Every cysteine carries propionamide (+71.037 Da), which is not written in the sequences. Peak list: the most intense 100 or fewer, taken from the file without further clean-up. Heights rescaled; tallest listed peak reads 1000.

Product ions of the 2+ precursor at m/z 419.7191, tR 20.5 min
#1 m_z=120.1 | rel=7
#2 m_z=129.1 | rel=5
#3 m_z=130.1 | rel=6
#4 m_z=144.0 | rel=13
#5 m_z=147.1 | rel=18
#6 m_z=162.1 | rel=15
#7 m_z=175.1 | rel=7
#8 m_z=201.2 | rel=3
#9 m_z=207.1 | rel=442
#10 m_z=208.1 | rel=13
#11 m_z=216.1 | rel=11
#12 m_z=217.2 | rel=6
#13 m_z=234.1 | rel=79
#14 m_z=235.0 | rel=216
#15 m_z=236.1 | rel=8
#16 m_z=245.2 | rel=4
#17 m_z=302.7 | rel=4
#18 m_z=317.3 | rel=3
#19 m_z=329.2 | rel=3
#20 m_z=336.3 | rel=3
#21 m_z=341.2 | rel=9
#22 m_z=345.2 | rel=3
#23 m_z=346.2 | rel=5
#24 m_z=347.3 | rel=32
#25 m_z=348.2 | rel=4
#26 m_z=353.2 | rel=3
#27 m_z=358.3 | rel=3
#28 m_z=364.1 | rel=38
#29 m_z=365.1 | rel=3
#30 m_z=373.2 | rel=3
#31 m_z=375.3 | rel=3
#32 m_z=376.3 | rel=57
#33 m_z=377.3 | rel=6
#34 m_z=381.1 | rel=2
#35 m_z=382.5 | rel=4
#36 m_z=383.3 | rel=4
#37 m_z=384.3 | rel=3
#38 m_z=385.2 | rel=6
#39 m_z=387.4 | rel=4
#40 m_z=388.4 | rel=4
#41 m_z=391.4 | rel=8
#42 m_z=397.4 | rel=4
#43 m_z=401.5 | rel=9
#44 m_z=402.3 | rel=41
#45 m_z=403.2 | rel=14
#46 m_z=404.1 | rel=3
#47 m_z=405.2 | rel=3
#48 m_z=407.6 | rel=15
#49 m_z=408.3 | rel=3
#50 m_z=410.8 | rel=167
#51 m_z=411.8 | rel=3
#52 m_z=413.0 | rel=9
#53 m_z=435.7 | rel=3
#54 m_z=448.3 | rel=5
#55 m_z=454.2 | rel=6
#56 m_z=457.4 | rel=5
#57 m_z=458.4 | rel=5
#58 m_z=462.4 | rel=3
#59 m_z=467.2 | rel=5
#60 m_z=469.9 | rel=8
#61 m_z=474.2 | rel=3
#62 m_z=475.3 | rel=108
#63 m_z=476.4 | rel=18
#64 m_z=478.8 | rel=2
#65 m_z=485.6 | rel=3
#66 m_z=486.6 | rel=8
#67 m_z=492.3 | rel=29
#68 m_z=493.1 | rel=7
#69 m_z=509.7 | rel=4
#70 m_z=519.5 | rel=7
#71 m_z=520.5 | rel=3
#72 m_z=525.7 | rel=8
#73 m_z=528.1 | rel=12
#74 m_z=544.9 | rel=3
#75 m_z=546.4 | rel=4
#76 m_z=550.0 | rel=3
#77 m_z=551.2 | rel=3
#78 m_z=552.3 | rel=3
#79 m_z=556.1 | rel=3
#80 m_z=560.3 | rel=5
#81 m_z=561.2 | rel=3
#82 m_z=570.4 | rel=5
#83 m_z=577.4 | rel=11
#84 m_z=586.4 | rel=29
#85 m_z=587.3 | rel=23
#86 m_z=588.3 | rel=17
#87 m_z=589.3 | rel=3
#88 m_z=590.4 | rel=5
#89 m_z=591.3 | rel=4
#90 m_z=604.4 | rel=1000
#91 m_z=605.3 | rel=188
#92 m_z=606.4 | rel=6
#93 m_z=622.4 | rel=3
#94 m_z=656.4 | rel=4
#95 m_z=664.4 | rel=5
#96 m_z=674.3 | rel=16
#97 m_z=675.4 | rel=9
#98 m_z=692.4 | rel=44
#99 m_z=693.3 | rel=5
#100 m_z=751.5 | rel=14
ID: SFEQISK
Posterior probability: 99%
Modifications: none | Molecular formula: C37H59N9O13 | Precursor error: +0.5 ppm | Matched intensity: 82% | Bond coverage: 6 of 6 | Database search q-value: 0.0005 | Observed mass: 837.424 Da | Stretches of unproven order: none
Assigned peaks:
y2 234.1
y3 347.3
y4 475.3
y5 604.4
y6++ 376.3
b2 235.0
b3 364.1
b4 492.3
b5 605.3
b6 692.4
y5-H2O 586.4
a2 207.1
precursor-H2O++ 410.8
b3 M+1 365.1
y4 M+1 476.4
b4 M+1 493.1
b5 M+1 606.4
b6 M+1 693.3

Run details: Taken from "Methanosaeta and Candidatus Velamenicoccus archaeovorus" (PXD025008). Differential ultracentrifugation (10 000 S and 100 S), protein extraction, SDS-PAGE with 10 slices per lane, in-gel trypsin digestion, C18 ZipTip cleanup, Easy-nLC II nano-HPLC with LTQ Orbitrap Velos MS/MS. Recorded for this sample: run type: fraction series; organism: Methanosaeta and Candidatus Velamenicoccus archaeovorus (enrichment culture); material: cells; medium: methanogenic medium with limonene as carbon source; extract: 10 000 S pellet (10kS cells); fraction: gel slice 10. Peptides were generated by digestion with trypsin. MS/MS on LTQ Orbitrap Velos, fragmentation by CID. Expect fragment mass errors of up to 0.5 m/z.